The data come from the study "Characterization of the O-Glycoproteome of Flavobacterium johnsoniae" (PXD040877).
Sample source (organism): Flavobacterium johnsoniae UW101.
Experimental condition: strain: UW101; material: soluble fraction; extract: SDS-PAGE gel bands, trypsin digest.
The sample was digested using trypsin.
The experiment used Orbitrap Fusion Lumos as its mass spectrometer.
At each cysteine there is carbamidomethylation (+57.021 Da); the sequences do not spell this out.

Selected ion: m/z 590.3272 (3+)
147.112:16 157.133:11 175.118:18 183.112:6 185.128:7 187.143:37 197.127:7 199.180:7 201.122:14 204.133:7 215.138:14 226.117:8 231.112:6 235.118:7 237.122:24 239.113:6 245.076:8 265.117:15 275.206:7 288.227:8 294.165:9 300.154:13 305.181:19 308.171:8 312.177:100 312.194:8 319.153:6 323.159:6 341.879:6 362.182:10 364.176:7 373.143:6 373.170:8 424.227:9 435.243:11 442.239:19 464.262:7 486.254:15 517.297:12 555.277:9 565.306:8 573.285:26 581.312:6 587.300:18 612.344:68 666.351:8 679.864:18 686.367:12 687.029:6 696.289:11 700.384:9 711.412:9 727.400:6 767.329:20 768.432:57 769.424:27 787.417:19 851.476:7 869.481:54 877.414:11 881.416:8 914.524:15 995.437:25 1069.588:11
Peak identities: y1 (147.112); internal IS-H2O (183.112); a2 (187.143); b2-H2O (197.127); internal IS (201.122); y2 (204.133); b2 (215.138); internal HT (239.113); internal N(+0.98)E (245.076); y3 (305.181); internal GLH (308.171); internal KN(+0.98)E (373.170); y4-H2O (424.227); y9^2 (435.243); y4 (442.239); internal IKN(+0.98)E (486.254); b5 (587.300); y6 (612.344); b6 (700.384); y7 (711.412); y8 (768.432); b7 (787.417); y9-H2O (851.476); y9 (869.481); y11 (1069.588)
Likeliest peptide: TIKN(+0.98)EISLTGVGLHTGK
ID confidence: 95%
Could also be: none found
Calculated monoisotopic mass: 1767.9731 Da | Precursor mass error: -7.5 ppm | Intensity explained: 47% | Bond coverage: 12 of 16 | From protein: Multifunctional fusion protein (fabZ, A5FFU1) | Protein positions: 9-25 | Species: Flavobacterium johnsoniae | Neutral mass: 1767.960 Da | Order not shown by the fragments: T1-I2, K3-E5, G12-L13